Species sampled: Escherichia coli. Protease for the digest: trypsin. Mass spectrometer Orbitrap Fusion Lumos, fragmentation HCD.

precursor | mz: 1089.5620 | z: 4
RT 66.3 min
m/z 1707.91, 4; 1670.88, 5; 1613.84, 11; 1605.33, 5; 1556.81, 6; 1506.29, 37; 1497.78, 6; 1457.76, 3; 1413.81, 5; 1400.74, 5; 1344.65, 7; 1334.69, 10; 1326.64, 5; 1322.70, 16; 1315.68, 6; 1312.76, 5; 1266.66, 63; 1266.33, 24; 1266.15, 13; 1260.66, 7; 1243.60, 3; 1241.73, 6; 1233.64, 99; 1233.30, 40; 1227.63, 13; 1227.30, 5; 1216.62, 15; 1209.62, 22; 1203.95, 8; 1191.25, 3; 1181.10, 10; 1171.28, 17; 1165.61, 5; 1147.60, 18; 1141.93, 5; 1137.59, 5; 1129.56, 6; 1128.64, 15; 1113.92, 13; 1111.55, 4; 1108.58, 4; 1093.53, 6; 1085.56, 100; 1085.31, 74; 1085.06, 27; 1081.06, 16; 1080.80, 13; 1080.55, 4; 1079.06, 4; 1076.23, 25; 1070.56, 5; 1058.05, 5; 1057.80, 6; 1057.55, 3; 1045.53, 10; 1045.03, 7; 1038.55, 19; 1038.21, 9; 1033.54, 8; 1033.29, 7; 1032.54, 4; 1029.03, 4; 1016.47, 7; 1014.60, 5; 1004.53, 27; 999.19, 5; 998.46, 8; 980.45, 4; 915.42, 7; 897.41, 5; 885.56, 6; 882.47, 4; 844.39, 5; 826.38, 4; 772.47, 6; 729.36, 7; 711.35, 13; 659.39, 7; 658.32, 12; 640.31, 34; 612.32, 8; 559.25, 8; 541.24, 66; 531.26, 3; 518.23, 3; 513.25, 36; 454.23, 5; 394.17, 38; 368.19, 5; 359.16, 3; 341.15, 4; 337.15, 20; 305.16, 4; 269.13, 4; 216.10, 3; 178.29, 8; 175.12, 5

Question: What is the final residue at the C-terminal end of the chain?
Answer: R, arginine.

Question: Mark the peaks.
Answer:
- y1, 175.12
- int NT, 216.10
- int PNG, 269.13
- b3-H2O, 337.15
- int ADAT, 359.16
- int PNGV, 368.19
- b4-H2O, 394.17
- a5, 531.26
- b5-H2O, 541.24
- b5, 559.25
- b6-H2O, 640.31
- b6, 658.32
- y5, 659.39
- b7-H2O, 711.35
- b7, 729.36
- y6, 772.47
- b8-H2O, 826.38
- b8, 844.39
- y7, 885.56
- b9-H2O, 897.41
- b9, 915.42
- b10-H2O, 998.46
- y27+++, 1004.53
- y8, 1014.60
- b10, 1016.47
- y28+++, 1038.21
- y28+++ iso1, 1038.55
- y17++, 1045.03
- y17++ iso1, 1045.53
- y29+++, 1076.23
- precursor-H2O++++, 1085.06
- precursor-NH3++++, 1085.31
- precursor-NH3++++ iso1, 1085.56
- b11-H2O, 1111.55
- y30+++, 1113.92
- y9, 1128.64
- b11, 1129.56
- y19++, 1137.59
- y31+++, 1147.60
- y32+++, 1171.28
- y20++, 1181.10
- y33+++, 1209.62
- y21++, 1216.62
- y34+++, 1233.30
- y34+++ iso1, 1233.64
- y10, 1241.73
- b12, 1243.60
- y22++, 1266.15
- y35+++, 1266.33
- y35+++ iso1, 1266.66
- y11, 1312.76
- y23++, 1322.70
- b13-H2O, 1326.64
- b13, 1344.65
- y25++, 1400.74
- y12, 1413.81
- y26++, 1457.76
- y27-NH3++, 1497.78
- y27++, 1506.29
- y28++, 1556.81
- y29-NH3++, 1605.33
- y29++, 1613.84
- y14, 1707.91

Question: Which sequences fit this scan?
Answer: EPQGFVADATINTPNGVLVASGKHEDMYTAINELINKLER - very strong

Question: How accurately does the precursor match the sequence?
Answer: Expected m/z 1089.5549; deviation +6.5 ppm.

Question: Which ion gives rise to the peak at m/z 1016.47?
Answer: The ion observed at m/z 1016.47 is b10. It represents the first 10 residues (EPQGFVADAT), charge 1+.

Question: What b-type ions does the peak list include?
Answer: b5, b6, b7, b8, b9, b10, b11, b12 and b13.